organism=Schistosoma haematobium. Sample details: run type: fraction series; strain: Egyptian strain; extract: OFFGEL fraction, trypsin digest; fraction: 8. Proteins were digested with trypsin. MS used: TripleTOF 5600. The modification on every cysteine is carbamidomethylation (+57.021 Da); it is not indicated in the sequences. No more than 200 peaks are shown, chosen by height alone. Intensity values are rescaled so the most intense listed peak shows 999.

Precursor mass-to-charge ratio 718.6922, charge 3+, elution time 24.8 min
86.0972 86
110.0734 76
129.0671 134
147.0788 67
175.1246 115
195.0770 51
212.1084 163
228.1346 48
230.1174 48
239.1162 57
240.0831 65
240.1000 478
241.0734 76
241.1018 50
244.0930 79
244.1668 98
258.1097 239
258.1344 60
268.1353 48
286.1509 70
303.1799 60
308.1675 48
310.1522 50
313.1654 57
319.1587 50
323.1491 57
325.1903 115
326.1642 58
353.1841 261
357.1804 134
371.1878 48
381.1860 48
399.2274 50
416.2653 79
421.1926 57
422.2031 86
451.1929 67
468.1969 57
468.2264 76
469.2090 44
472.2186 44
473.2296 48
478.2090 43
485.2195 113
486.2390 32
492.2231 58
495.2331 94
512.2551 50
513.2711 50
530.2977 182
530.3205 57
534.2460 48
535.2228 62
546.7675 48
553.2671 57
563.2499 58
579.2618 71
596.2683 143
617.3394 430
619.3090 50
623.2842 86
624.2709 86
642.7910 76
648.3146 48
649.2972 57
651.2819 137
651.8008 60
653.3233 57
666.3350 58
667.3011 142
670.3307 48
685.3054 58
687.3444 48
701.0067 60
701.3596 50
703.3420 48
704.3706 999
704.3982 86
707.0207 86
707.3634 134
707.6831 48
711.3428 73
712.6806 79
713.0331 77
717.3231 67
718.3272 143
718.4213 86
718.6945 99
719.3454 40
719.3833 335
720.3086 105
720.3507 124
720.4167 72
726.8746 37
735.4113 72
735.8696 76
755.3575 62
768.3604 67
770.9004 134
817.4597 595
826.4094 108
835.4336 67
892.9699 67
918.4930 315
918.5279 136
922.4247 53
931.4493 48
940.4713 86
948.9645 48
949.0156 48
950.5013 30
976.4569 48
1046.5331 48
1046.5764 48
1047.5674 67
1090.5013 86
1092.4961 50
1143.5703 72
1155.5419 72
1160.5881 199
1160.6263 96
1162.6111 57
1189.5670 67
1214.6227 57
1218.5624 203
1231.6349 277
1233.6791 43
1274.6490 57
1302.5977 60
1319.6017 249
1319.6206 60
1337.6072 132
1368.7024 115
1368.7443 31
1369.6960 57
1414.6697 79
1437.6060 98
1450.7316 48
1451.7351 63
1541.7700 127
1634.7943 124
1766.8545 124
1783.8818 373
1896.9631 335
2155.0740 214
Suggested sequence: EQLDQATHANQTLSSNLQR
Confidence: very high, 99%
Molecular formula: C87H144N30O34
Calculated monoisotopic mass: 2153.0461 Da
Mass error: +4.0 ppm
Explained intensity: 53%
Bond coverage: 15 of 18
Measured neutral mass: 2153.055 Da
Fragment assignments:
303.1799 → y2
416.2653 → y3
530.2977 → y4
617.3394 → y5
704.3706 → y6
817.4597 → y7
918.4930 → y8
1046.5764 → y9
1160.5881 → y10
1231.6349 → y11
1368.7024 → y12
770.9004 → y14²⁺
1783.8818 → y16
1896.9631 → y17
258.1097 → b2
371.1878 → b3
685.3054 → b6
1337.6072 → b12
286.1509 → y2-NH3
513.2711 → y4-NH3
687.3444 → y6-NH3
1143.5703 → y10-NH3
1214.6227 → y11-NH3
1451.7351 → y13-H2O
726.8746 → y13-NH3²⁺
826.4094 → y15-NH3²⁺
1766.8545 → y16-NH3
940.4713 → y17-NH3²⁺
240.1000 → b2-H2O
353.1841 → b3-H2O
596.2683 → b5-H2O
667.3011 → b6-H2O
768.3604 → b7-H2O
976.4569 → b9-H2O
1090.5013 → b10-H2O
1218.5624 → b11-H2O
1319.6017 → b12-H2O
230.1174 → a2
712.6806 → precursor-H2O³⁺
718.6945 → precursor³⁺
228.1346 → internal NL
239.1162 → internal TH
244.0930 → internal DQ
310.1522 → internal ATH
323.1491 → internal HAN
357.1804 → internal QLD
86.0972 → Imm-L/I
110.0734 → Imm-H
241.1018 → b2-H2O isotope
1369.6960 → y12 isotope